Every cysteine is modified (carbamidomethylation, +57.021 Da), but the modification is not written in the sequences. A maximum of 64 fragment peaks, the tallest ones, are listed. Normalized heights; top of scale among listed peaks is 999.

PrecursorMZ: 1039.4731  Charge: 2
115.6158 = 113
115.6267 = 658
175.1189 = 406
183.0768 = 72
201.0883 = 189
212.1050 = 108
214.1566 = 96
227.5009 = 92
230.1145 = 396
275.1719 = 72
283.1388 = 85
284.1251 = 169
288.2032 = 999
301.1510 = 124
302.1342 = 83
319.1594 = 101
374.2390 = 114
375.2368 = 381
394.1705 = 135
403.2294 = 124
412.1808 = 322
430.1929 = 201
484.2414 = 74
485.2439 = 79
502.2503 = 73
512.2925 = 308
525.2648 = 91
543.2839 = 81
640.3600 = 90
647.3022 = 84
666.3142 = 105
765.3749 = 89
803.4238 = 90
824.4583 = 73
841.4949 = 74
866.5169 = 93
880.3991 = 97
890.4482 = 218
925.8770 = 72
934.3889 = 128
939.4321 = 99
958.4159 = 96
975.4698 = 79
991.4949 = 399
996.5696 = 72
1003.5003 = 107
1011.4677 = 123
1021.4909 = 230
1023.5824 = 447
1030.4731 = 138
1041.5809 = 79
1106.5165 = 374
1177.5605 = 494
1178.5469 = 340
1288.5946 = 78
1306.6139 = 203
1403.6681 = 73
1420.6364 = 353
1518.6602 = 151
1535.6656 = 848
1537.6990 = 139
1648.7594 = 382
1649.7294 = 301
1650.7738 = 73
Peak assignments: 175.12 (y1), 183.08 (b2-H2O), 201.09 (b2), 212.11 (internal-TQ-H2O), 230.11 (internal-TQ), 283.14 (internal-ATQ-H2O), 284.13 (b3-H2O), 288.20 (y2), 301.15 (internal-ATQ), 302.13 (b3), 375.24 (y3), 412.18 (b4-H2O), 430.19 (b4), 512.29 (y4), 525.26 (b5-H2O), 543.28 (b5), 640.36 (y5), 803.42 (y6), 880.40 (y15-NH3++), 890.45 (y7), 939.43 (y16++), 991.49 (y8), 1030.47 (precursor-H2O++), 1106.52 (y9), 1177.56 (y10), 1288.59 (y11-H2O), 1306.61 (y11), 1420.64 (y12), 1518.66 (y13-NH3), 1535.67 (y13), 1648.76 (y14)
Leading candidate: EATQIDNEADTSYQHSLR, 0.99
PTMs: none
Calculated monoisotopic mass: 2076.9348 Da
Precursor mass error: -1.5 ppm
Explained intensity: 64%
Bond coverage: 16 of 17
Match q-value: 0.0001
Residues the ladder does not order: E1-A2

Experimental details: The sample under study is from Bos taurus. Proteins were proteolysed with trypsin. Precursors were fragmented using HCD; instrument: Q Exactive HF.